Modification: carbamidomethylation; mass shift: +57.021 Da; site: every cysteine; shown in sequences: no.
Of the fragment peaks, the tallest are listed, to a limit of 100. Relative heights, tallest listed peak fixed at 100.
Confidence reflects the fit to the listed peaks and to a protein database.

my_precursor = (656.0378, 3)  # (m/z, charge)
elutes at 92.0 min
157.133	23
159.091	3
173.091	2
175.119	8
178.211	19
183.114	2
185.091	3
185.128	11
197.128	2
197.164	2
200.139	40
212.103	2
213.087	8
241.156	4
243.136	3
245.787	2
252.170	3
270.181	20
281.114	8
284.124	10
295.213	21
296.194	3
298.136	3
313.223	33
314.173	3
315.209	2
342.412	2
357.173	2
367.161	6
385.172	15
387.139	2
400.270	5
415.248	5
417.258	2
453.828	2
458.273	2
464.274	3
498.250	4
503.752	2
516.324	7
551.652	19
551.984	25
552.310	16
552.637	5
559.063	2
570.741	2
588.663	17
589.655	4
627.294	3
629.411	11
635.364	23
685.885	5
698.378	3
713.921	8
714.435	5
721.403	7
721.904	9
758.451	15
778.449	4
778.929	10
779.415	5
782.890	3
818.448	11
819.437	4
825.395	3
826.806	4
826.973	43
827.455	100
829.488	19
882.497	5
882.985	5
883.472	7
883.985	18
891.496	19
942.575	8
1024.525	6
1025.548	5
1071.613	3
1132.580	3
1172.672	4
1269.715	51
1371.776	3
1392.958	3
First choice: AKLPDATPTELAELVNKR
Confidence in the match: high, 99%
Competing matches: none
Mods: none
Monoisotopic mass: 1965.0895 Da
Mass error: +1.1 ppm
Bond coverage: 14 of 17
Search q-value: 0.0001
Protein's organism: Macaca mulatta
Precursor neutral mass: 1965.092 Da
Residues whose order the peaks leave open: A1-K2, P4-D5, N16-K17
Marked peaks: 157.13 [int(LA-CO)], 173.09 [int(AT)], 175.12 [y1], 183.11 [b2-NH3], 185.09 [int(PD-CO)], 185.13 [int(LA)], 197.13 [b4-NH3^2+], 200.14 [b2], 213.09 [int(PD)], 243.14 [int(EL)], 284.12 [int(PDA)], 295.21 [b3-H2O], 296.19 [b3-NH3], 313.22 [b3], 314.17 [int(ELA)], 315.21 [y5^2+], 385.17 [int(PDAT)], 415.25 [y7^2+], 417.26 [y3], 516.32 [y4], 589.66 [y16^3+], 629.41 [y5], 635.36 [y11^2+], 685.89 [y12^2+], 721.40 [y13^2+], 721.90 [y13^2+ isotope], 758.45 [y6], 829.49 [y7], 883.99 [y16^2+], 942.58 [y8], 1024.53 [b10], 1071.61 [y9], 1172.67 [y10], 1269.72 [y11]

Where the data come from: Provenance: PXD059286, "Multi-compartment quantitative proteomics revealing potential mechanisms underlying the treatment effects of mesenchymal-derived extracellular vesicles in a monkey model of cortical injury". Source species: Macaca mulatta. Sample details: material: depleted plasma; health: cortical injury of primary motor cortex; time: 14 days after injury (before second infusion). The peptides come from proteins digested with trypsin. Instrument used: Orbitrap Fusion Lumos. Fragmentation used: HCD.